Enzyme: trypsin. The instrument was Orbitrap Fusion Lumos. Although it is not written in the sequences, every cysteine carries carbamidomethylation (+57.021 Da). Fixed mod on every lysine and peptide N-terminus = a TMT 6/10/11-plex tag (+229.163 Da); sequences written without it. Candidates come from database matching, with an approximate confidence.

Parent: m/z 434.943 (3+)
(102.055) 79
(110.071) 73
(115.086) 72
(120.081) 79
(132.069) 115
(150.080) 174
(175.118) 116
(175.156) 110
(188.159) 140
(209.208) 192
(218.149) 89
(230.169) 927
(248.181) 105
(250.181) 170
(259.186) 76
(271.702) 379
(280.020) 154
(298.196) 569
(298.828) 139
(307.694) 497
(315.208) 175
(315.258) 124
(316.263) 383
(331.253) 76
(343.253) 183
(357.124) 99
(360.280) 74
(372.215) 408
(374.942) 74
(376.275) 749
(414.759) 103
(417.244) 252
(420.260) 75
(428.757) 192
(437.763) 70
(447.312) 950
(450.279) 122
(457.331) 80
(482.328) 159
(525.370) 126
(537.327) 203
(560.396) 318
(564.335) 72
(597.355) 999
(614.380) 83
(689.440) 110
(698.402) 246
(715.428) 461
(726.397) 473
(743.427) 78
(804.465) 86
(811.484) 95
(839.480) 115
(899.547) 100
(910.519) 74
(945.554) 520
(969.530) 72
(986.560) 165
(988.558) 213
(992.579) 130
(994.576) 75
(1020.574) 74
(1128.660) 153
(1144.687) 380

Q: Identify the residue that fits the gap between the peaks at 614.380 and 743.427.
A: Observed 129.047, residue mass 129.043, matched to glutamate (E).

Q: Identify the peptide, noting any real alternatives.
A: LRDELAK, probability 99%

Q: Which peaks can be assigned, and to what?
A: 102.055 -> E immonium; 230.169 -> intact tag; 250.181 -> b2(2+); 307.694 -> b3(2+); 315.258 -> a1; 343.253 -> b1; 372.215 -> b4(2+); 376.275 -> y1; 428.757 -> b5(2+); 447.312 -> y2; 482.328 -> b2-17; 560.396 -> y3; 597.355 -> b3-17; 614.380 -> b3; 689.440 -> y4; 715.428 -> a4; 726.397 -> b4-17; 743.427 -> b4; 804.465 -> y5; 839.480 -> b5-17; 910.519 -> b6-17

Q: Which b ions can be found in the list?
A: b1, b2, b3, b4 and b5.

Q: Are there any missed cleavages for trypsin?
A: Total missed: 1 (after R2).